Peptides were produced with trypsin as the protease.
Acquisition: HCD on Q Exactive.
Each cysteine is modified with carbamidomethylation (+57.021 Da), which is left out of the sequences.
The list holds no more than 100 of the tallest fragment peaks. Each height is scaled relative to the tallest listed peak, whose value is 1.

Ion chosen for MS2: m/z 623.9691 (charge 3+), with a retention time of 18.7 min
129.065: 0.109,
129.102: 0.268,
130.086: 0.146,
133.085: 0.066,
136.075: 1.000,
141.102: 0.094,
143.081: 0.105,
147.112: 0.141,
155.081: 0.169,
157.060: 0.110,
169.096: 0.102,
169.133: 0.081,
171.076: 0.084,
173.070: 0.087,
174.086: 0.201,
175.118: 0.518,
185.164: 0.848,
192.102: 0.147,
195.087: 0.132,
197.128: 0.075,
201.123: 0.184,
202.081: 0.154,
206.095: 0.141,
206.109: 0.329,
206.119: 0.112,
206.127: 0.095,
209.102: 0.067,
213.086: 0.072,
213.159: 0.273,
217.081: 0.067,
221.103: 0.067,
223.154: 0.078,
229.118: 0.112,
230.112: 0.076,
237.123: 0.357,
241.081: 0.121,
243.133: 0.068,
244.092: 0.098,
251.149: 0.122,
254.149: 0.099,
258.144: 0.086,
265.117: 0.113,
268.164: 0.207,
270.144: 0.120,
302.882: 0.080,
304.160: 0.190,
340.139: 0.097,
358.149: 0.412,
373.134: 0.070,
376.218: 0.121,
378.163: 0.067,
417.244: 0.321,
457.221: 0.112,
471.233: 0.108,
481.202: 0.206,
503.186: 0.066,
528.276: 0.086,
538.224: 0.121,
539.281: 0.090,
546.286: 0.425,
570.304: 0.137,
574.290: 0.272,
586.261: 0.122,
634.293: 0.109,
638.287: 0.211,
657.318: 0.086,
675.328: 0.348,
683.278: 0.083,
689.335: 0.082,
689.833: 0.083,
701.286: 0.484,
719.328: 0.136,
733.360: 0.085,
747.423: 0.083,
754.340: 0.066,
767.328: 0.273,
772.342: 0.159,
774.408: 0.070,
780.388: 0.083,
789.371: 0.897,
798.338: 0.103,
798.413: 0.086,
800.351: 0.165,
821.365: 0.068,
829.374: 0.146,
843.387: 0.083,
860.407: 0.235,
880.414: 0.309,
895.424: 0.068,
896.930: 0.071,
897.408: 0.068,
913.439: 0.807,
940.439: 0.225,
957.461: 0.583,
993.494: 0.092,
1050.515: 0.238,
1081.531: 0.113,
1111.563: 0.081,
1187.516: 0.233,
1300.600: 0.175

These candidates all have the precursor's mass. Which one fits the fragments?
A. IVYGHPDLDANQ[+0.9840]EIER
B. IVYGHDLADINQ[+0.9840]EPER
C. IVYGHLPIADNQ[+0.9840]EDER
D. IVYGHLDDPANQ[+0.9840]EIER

The answer is D. b and y ions that find a matching peak: 14 for A, 9 for B, 9 for C and 19 for D.

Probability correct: 0.99
Peak annotations: 175.12 = y1, 304.16 = y2, 417.24 = y3, 546.29 = y4, 675.33 = y5, 789.37 = y6, 860.41 = y7, 957.46 = y8, 1187.52 = y10, 1300.60 = y11, 719.33 = y12++, 829.37 = y14++, 213.16 = b2, 376.22 = b3, 570.30 = b5, 798.41 = b7, 913.44 = b8, 457.22 = b8++, 1081.53 = b10, 528.28 = y4-H2O, 657.32 = y5-H2O, 772.34 = y6-NH3, 843.39 = y7-NH3, 940.44 = y8-NH3, 895.42 = b8-H2O, 185.16 = a2, 141.10 = PA-CO internal, 169.10 = PA internal, 195.09 = GH internal, 201.12 = LD-CO internal, 213.09 = DP internal, 223.15 = HL-CO internal, 229.12 = LD internal, 243.13 = EI internal, 244.09 = NQ[+0.9840] internal, 251.15 = HL internal, 358.15 = YGH internal, 373.13 = NQ[+0.9840]E internal, 471.23 = YGHL internal, 481.20 = HLDD internal, 136.08 = imm(Y)